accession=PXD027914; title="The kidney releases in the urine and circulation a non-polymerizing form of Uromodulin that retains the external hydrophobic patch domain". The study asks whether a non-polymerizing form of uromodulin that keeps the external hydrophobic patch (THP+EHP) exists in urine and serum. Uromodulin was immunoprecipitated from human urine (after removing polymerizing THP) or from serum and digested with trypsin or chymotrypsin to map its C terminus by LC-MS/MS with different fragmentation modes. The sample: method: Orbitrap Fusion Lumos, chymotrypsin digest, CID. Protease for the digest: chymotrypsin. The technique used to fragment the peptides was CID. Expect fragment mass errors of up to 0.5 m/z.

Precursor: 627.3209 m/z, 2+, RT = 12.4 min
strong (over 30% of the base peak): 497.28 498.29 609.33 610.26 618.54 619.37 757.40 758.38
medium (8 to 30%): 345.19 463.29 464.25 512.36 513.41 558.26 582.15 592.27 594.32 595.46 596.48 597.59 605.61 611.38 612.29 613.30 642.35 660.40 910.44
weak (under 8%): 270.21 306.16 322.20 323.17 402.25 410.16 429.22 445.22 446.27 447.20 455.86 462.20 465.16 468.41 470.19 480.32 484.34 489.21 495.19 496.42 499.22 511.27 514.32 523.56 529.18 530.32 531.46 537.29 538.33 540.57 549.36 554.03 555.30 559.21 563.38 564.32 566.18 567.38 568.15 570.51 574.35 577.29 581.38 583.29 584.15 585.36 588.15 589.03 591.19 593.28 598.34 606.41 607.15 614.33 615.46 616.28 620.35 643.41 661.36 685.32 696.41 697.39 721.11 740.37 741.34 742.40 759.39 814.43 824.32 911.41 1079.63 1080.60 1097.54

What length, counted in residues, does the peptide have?
The peptide is 11 residues long.

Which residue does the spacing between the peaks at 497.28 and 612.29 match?
The gap is 115.01, which matches aspartate (D), residue mass 115.03.

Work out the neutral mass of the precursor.
1252.627 Da, which is the difference m/z − 1.00728 multiplied by 2.

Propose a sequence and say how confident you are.
RLSGVEDGHQR, secure, 99%

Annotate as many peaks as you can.
270.21 -> b2; 497.28 -> y4; 498.29 -> y4+i; 594.32 -> y5-H2O; 612.29 -> y5; 618.54 -> parent-H2O^2; 642.35 -> b6; 643.41 -> b6+i; 740.37 -> b7-NH3; 757.40 -> b7; 814.43 -> b8; 1097.54 -> y10

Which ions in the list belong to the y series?
y4, y5 and y10.

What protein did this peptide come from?
Collagen alpha-1(XV) chain (COL15A1, P39059), residues 123 to 133.

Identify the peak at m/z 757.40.
That's b7 at m/z 757.40, in other words the first 7 residues (RLSGVED), charge 1+.

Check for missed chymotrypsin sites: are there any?
1 left uncut: after L2.